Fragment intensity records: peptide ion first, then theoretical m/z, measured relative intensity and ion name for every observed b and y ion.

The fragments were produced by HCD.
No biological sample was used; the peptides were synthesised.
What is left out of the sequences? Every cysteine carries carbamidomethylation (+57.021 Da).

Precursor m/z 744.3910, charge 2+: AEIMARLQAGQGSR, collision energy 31
175.1190 33 y1+
201.0870 17 b2+
314.1711 22 b3+
486.7703 4 y9++
504.2525 6 y5+
521.2791 4 b10++
575.2896 11 y6+
644.3511 100 y12++
672.3497 15 b6+
703.3482 20 y7+
816.4323 21 y8+
913.4924 10 b8+
984.5295 10 b9+
1169.6095 4 b11+
1313.6631 10 b13+

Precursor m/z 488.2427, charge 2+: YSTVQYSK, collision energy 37
147.1128 29 y1+
234.1448 63 y2+
251.1026 24 b2+
312.6712 1 y5++
352.1503 2 b3+
397.2082 100 y3+
451.2187 2 b4+
525.2667 21 y4+
579.2773 4 b5+
624.3351 18 y5+
725.3828 21 y6+
742.3406 2 b6+
812.4149 24 y7+

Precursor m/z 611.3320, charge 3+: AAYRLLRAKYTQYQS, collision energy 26
106.0499 10 y1+
143.0815 2 b2+
234.1084 24 y2+
397.1718 7 y3+
422.7612 4 b7++
603.8589 6 b10++
654.3828 8 b11++
688.4141 2 b6+
718.4120 73 b12++
799.9437 100 b13++
863.9730 19 b14++

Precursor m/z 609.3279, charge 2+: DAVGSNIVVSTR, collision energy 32
175.1190 7 y1+
187.0713 33 b2+
276.1666 3 y2+
286.1397 7 b3+
343.1612 4 b4+
363.1987 17 y3+
430.1932 1 b5+
462.2671 24 y4+
544.2361 1 b6+
561.3355 45 y5+
657.3203 4 b7+
674.4196 16 y6+
756.3887 1 b8+
788.4625 18 y7+
875.4945 20 y8+
932.5160 100 y9+
1031.5844 9 y10+

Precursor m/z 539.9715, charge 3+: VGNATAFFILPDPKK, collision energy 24
147.1128 21 y1+
157.0972 14 b2+
271.1401 11 b3+
292.6738 16 y5++
349.2158 10 y6++
372.2605 40 y3+
584.3402 100 y5+
588.3448 7 y10++
638.8687 14 y11++
661.3304 9 b7+
674.3872 11 y12++
697.4243 37 y6+
731.4086 22 y13++
759.9194 47 y14++
808.3988 21 b8+
810.5084 23 y7+
921.4828 10 b9+
957.5768 13 y8+

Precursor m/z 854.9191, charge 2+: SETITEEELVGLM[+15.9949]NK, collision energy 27
147.1128 2 y1+
217.0819 28 b2+
261.1557 11 y2+
318.1296 53 b3+
408.1911 29 y3+
431.2137 8 b4+
521.2752 14 y4+
532.2613 9 b5+
578.2966 100 y5+
661.3039 4 b6+
677.3651 36 y6+
696.3580 1 y12++
790.4492 22 y7+
1032.4731 7 b9+
1048.5343 35 y9+
1131.5416 4 b10+
1177.5769 35 y10+
1188.5630 1 b11+
1278.6246 81 y11+
1301.6471 1 b12+
1391.7086 10 y12+
1492.7563 6 y13+

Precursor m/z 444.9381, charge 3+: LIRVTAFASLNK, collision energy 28
131.0815 2 y2++
147.1128 10 y1+
192.1419 1 b3++
227.1754 3 b2+
231.1396 3 y4++
241.6761 1 b4++
261.1557 36 y2+
266.6581 6 y5++
292.2000 6 b5++
327.7185 6 b6++
340.1923 15 y6++
374.2398 17 y3+
383.2765 6 b3+
401.2527 2 b7++
426.2347 1 y8++
436.7713 2 b8++
461.2718 81 y4+
480.2873 1 b9++
482.3449 6 b4+
532.3090 93 y5+
553.8195 26 y10++
583.3926 21 b5+
610.3615 26 y11++
654.4297 100 b6+
679.3774 28 y6+
750.4145 7 y7+
801.4981 28 b7+
851.4622 1 y8+
872.5353 3 b8+
959.5673 2 b9+

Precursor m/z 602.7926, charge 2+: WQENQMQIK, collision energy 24
147.1128 23 y1+
260.1969 6 y2+
315.1452 44 b2+
388.2554 6 y3+
444.1878 7 b3+
509.7529 6 y8++
519.2960 8 y4+
686.2892 5 b5+
761.3975 25 y6+
890.4400 100 y7+
1018.4986 22 y8+

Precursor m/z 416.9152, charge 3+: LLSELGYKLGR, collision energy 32
175.1190 8 y1+
227.1754 9 b2+
232.1404 14 y2+
237.1634 3 y4++
314.2074 1 b3+
318.6950 6 y5++
345.2245 27 y3+
347.2057 23 y6++
403.7478 59 y7++
443.2500 1 b4+
468.2691 11 y8++
473.3195 34 y4+
511.7851 65 y9++
568.3271 13 y10++
636.3828 22 y5+
693.4042 100 y6+
806.4883 46 y7+
935.5309 8 y8+
1022.5629 7 y9+